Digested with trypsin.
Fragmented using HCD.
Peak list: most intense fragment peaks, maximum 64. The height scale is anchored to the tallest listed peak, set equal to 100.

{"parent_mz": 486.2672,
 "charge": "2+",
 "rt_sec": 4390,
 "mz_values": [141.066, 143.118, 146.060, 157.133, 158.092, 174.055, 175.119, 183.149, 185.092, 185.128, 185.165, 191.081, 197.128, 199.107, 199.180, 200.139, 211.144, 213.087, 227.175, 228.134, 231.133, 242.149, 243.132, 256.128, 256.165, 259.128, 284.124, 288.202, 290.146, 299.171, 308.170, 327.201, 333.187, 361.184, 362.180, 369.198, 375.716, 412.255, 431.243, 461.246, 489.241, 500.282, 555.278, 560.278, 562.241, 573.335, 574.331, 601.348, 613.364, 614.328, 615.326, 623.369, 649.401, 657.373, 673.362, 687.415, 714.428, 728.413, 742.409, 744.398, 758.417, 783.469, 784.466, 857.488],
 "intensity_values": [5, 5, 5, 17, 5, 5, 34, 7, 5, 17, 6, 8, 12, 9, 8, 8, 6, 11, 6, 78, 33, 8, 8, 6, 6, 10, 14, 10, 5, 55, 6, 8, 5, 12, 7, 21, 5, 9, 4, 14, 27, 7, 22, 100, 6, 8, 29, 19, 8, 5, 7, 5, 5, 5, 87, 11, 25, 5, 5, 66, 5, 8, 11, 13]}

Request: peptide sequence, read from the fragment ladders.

The 2+ precursor at m/z 486.2672 corresponds to a neutral mass of 970.520 Da.

The y-ion series, read from the C-terminus, with a start of 19.018 (water plus a proton):
y1 175.119: +156.101 = R
y2 290.146: +115.027 = D
y3 361.184: +71.038 = A
y4 489.241: +128.057 = Q
y5 560.278: +71.037 = A
y6 673.362: +113.084 = L/I
y7 744.398: +71.036 = A
y8 857.488: +113.090 = L/I
Between the last y ion and the whole peptide (MH+): 114.04 = possibly N, or G + G

Start at 1.007 (a proton) and follow the b series from the N-terminus:
b2 228.134: +227.127 = maybe A + R, or L/I + N, or Q + V; order not shown
b3 299.171: +71.037 = A
b4 412.255: +113.084 = L/I

These singly charged ions give only part of the sequence: {114.04}LALAQADR. L = Leu or Ile.

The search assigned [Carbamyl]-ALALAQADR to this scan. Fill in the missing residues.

114.04 = [Carbamyl]-A (calculated 114.043)
The peptide's calculated mass is 970.520 Da.

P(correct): 99%
Assigned peaks: 175.119 [y1], 290.146 [y2], 361.184 [y3], 489.241 [y4], 560.278 [y5], 673.362 [y6], 744.398 [y7], 857.488 [y8], 228.134 [b2], 299.171 [b3], 412.255 [b4], 158.092 [y1-NH3], 200.139 [a2], 157.133 [LA-CO internal], 185.128 [LA internal], 256.165 [ALA internal]